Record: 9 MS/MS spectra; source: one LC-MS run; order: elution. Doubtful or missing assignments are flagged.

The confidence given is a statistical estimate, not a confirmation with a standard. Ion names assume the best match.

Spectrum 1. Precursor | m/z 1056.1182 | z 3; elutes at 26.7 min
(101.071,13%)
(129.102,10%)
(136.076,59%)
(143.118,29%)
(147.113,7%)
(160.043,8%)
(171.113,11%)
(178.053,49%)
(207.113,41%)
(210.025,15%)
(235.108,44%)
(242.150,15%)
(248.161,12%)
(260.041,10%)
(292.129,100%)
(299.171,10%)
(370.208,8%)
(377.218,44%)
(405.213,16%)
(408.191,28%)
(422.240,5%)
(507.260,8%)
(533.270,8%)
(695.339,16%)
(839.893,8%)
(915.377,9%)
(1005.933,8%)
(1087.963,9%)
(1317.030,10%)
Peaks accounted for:
* 147.113 = y1+
* 248.161 = y2+
* 408.191 = y3+
* 507.260 = y4+
* 695.339 = y6+
* 839.893 = y15++
* 1005.933 = y18++
* 235.108 = b2+
* 292.129 = b3+
* 405.213 = b4+
* 533.270 = b5+
* 129.102 = y1-H2O+
* 207.113 = a2+
* 377.218 = a4+
* 143.118 = GL-CO internal
* 171.113 = GL internal
* 242.150 = LQ internal
* 299.171 = GLQ internal
* 370.208 = AGLQ internal
* 101.071 = immonium Q
* 136.076 = immonium Y
Call: YAGLQGGNAC(cam)YC(cam)GDSYGRYGKGDSTVC(cam)TK as its M+1 isotope
Match confidence: strong, 85%
Could also be: nothing close

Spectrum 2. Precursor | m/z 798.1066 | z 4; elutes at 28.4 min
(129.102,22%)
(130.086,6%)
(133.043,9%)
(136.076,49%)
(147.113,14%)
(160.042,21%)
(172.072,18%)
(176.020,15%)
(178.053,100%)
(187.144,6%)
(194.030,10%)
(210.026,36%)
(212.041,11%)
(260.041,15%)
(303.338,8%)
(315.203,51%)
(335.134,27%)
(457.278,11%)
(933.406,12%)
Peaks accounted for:
* 147.113 = y1+
* 315.203 = y3+
* 457.278 = y5+
* 933.406 = y9+
* 172.072 = b2+
* 335.134 = b3+
* 129.102 = y1-H2O+
* 130.086 = y1-NH3+
* 133.043 = immonium C(cam)
* 136.076 = immonium Y
Call: NGYVLDGQRC(cam)VRMGEC(cam)SC(cam)LSC(cam)NDAAPAK as its M+1 isotope
Match confidence: weak, 60%
Could also be: nothing close

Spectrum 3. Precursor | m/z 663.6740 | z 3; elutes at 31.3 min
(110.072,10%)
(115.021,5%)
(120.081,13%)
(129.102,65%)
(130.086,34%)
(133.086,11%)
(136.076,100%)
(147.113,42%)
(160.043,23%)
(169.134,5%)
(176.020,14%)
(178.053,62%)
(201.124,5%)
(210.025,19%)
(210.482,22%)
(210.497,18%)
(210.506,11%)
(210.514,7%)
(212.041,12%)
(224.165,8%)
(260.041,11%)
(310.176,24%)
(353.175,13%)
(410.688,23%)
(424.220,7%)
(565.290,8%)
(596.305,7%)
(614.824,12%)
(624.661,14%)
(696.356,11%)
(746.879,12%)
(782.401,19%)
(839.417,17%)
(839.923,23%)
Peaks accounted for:
* 147.113 = y1+
* 310.176 = y2+
* 424.220 = y3+
* 596.305 = y5+
* 624.661 = y15+++
* 353.175 = b5++
* 410.688 = b6++
* 565.290 = b9++
* 614.824 = b10++
* 696.356 = b11++
* 746.879 = b12++
* 782.401 = b13++
* 839.417 = b14++
* 129.102 = y1-H2O+
* 130.086 = y1-NH3+
* 136.076 = immonium Y
* 839.923 = b14++ 13C
Call: DNRYRDLPVVYTANYK as its M+2 isotope
Match confidence: very strong, 99%
Could also be: nothing close

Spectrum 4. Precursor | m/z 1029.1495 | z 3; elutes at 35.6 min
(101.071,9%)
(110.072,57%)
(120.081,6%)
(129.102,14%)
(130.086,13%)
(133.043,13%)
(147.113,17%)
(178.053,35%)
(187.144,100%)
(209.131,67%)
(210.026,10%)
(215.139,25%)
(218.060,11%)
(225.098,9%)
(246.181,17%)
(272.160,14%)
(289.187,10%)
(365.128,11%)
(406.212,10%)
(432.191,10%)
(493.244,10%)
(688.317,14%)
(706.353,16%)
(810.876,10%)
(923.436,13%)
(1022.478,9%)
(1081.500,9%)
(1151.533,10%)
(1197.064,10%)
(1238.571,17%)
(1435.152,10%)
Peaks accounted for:
* 147.113 = y1+
* 246.181 = y2+
* 406.212 = y3+
* 493.244 = y4+
* 706.353 = y6+
* 1151.533 = y11+
* 1238.571 = y12+
* 688.317 = y13++
* 1435.152 = y26++
* 215.139 = b2+
* 272.160 = b3+
* 432.191 = b4+
* 923.436 = b16++
* 1081.500 = b20++
* 129.102 = y1-H2O+
* 130.086 = y1-NH3+
* 187.144 = a2+
* 1022.478 = parent-H2O+++
* 218.060 = GC(cam) internal
* 225.098 = HS internal
* 365.128 = GC(cam)F internal
* 110.072 = immonium H
* 120.081 = immonium F
* 133.043 = immonium C(cam)
Call: TLGC(cam)FIDTGDRDLPFHSAGTTDVNSC(cam)VK as its M+2 isotope
Match confidence: strong, 90%
Could also be: nothing close

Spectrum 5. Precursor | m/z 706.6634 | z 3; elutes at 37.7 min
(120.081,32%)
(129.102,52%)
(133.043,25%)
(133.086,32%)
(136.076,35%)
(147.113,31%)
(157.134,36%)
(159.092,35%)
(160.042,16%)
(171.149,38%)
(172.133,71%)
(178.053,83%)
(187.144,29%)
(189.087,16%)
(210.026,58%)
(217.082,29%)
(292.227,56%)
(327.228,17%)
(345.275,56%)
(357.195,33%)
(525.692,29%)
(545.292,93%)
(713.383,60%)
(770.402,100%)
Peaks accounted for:
* 147.113 = y1+
* 545.292 = y5+
* 713.383 = y7+
* 357.195 = y7++
* 770.402 = y8+
* 217.082 = b2+
* 129.102 = y1-H2O+
* 189.087 = a2+
* 133.043 = immonium C(cam)
* 159.092 = immonium W
Call: SEC(cam)AC(cam)AWNAALLGPAPDSVK as its M+1 isotope
Match confidence: strong, 90%
Could also be: nothing close

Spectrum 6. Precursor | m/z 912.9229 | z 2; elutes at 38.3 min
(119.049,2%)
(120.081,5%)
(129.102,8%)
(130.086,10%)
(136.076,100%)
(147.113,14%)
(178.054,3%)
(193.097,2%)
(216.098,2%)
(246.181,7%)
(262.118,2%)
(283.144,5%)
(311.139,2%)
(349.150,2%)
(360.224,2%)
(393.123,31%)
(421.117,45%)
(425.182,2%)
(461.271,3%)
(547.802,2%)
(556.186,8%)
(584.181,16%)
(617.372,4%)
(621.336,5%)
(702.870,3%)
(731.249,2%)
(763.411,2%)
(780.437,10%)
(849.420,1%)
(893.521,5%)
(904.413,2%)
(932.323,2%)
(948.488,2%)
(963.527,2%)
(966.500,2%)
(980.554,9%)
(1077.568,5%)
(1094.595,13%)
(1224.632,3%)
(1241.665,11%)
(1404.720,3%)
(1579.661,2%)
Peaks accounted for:
* 147.113 = y1+
* 246.181 = y2+
* 360.224 = y3+
* 461.271 = y4+
* 617.372 = y5+
* 780.437 = y6+
* 893.521 = y7+
* 980.554 = y8+
* 1094.595 = y9+
* 547.802 = y9++
* 1241.665 = y10+
* 621.336 = y10++
* 1404.720 = y11+
* 702.870 = y11++
* 421.117 = b4+
* 584.181 = b5+
* 731.249 = b6+
* 932.323 = b8+
* 1579.661 = b13+
* 129.102 = y1-H2O+
* 130.086 = y1-NH3+
* 763.411 = y6-NH3+
* 963.527 = y8-NH3+
* 1077.568 = y9-NH3+
* 1224.632 = y10-NH3+
* 393.123 = a4+
* 556.186 = a5+
* 904.413 = parent-NH3++
* 216.098 = TN internal
* 262.118 = FN internal
* 283.144 = YF-CO internal
* 311.139 = YF internal
* 349.150 = FNS internal
* 425.182 = YFN internal
* 120.081 = immonium F
* 136.076 = immonium Y
Call: C(pyrocam)GGYYFNSIYRTNVK
Match confidence: moderate, 70%
Could also be: nothing close

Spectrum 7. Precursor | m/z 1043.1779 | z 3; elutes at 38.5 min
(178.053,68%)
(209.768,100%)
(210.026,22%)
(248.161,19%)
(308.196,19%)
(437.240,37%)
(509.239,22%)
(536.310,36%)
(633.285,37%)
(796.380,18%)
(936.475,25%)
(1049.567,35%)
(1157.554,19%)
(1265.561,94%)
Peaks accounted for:
* 248.161 = y2+
* 509.239 = y4+
* 1265.561 = y11+
* 633.285 = y11++
* 1157.554 = y21++
* 796.380 = b9-NH3+
* 308.196 = LPP internal
* 437.240 = PPIE internal
* 536.310 = PPIEV internal
Call: SDANAALGLPPIEVSAQNIPC(cam)GSQQVTC(cam)TK as its M+1 isotope
Match confidence: weak, 60%
Could also be: nothing close

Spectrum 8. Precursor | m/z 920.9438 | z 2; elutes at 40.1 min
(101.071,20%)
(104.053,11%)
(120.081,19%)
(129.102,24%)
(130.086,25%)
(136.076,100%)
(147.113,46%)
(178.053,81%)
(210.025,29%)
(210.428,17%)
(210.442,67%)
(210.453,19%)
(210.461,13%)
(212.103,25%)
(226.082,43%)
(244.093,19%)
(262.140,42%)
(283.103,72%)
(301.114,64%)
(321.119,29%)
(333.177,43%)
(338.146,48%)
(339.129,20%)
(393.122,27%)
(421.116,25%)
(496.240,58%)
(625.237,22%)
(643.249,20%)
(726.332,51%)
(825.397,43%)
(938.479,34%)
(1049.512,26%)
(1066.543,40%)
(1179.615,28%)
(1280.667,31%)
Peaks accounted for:
* 147.113 = y1+
* 262.140 = y2+
* 333.177 = y3+
* 496.240 = y4+
* 726.332 = y6+
* 825.397 = y7+
* 938.479 = y8+
* 1066.543 = y9+
* 1179.615 = y10+
* 1280.667 = y11+
* 244.093 = b2+
* 301.114 = b3+
* 129.102 = y1-H2O+
* 130.086 = y1-NH3+
* 1049.512 = y9-NH3+
* 226.082 = b2-H2O+
* 283.103 = b3-H2O+
* 643.249 = b6-H2O+
* 101.071 = immonium Q
* 104.053 = immonium M
* 136.076 = immonium Y
Call: ENGMQTIQLVTEYADK as its M+1 isotope
Match confidence: very strong, 99%
Could also be: nothing close

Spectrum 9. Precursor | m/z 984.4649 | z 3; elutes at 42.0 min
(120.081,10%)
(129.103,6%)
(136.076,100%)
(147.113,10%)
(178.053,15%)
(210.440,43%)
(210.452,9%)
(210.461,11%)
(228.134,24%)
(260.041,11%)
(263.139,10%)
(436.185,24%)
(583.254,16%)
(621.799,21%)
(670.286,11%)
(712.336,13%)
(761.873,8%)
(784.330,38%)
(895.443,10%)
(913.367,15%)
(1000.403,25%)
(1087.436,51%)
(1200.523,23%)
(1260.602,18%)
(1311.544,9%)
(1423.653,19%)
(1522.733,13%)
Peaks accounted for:
* 147.113 = y1+
* 436.185 = y3+
* 583.254 = y4+
* 670.286 = y5+
* 784.330 = y7+
* 913.367 = y8+
* 1000.403 = y9+
* 1087.436 = y10+
* 1200.523 = y11+
* 895.443 = b8+
* 1260.602 = b11+
* 1423.653 = b12+
* 712.336 = b12++
* 1522.733 = b13+
* 761.873 = b13++
* 129.103 = y1-H2O+
* 1311.544 = y12-NH3+
* 621.799 = b11-H2O++
* 228.134 = VQ internal
* 263.139 = YV internal
* 120.081 = immonium F
* 136.076 = immonium Y
Call: SGAYFNRVTTYYVVQLSSEGGSFC(cam)EK as its M+2 isotope
Match confidence: very strong, 99%
Could also be: nothing close

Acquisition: Organism(s): Macrostomum lignano. The study identifies the proteins behind temporary adhesion in the flatworm Macrostomum lignano. Adhesive footprints from intact and tail-amputated worms, deglycosylated tail tissue, and lectin PNA pull-downs with blocked-lectin controls were analysed by LC-MS/MS after digestion with different proteases. Recorded for this sample: strain: DV1; material: adhesive footprints. Protease for the digest: trypsin. Instrument used: Q Exactive. Fragmentation used: HCD.